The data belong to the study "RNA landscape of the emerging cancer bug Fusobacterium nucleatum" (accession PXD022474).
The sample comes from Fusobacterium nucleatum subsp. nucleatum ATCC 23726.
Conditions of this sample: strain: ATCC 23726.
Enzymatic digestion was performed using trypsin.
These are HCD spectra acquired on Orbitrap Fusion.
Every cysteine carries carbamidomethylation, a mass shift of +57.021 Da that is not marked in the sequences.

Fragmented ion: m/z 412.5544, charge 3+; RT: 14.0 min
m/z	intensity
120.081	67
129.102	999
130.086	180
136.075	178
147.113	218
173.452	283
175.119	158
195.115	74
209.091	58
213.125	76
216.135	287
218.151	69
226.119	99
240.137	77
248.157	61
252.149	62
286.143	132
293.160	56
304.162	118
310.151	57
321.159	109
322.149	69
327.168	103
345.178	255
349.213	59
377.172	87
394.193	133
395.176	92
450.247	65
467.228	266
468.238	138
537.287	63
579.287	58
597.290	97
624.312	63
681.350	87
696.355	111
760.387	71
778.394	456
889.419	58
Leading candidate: ISKEPGSSTTTK
Estimated probability: 99%
Modifications: none
Precursor error: +0.7 ppm
Bond coverage: 8 of 11
Protein's organism: Fusobacterium nucleatum
Order not shown by the fragments: I1-E4
Annotation:
129.102 y1-18
778.394 y8
345.178 int SKE
147.113 y1
130.086 y1-17
327.168 int SKE-18
681.350 y7
760.387 y8-18
450.247 y4
537.287 y5
624.312 y6
248.157 y2
349.213 y3
889.419 y9-18